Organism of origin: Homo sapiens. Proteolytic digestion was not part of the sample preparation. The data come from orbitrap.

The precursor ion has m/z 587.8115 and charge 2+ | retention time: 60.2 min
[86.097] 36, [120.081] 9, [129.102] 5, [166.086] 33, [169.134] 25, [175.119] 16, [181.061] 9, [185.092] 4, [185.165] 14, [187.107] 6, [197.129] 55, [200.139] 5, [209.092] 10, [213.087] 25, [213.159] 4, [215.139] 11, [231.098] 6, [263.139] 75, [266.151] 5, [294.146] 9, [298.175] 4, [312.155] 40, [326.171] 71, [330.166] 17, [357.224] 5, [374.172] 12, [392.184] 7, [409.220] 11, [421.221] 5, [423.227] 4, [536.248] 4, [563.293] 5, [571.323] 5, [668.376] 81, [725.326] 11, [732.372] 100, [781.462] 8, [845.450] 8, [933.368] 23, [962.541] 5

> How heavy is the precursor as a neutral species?
Neutral mass: 1173.608 Da; formula: (m/z − 1.00728) × 2.

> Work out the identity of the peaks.
y6+ = 732.372; y6-CH4SO+ = 668.376; b3-H2O+ = 312.155; immonium L/I = 86.097; b2-H2O+ = 213.087; b3+ = 330.166; y1+ = 175.119; y7+ = 845.450; b2+ = 231.098; y3-CH4SO+ = 357.224; y5-CH4SO+ = 571.323; y3+ = 421.221; y7++ = 423.227; y4+ = 536.248

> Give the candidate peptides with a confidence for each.
#1 ETVIPVDVM(+15.99)R	99%

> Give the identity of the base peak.
m/z 732.372 is labelled y6+, which refers to the last 6 residues (PVDVMR), charge 1+.

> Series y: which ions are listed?
y1, y3, y4, y6 and y7.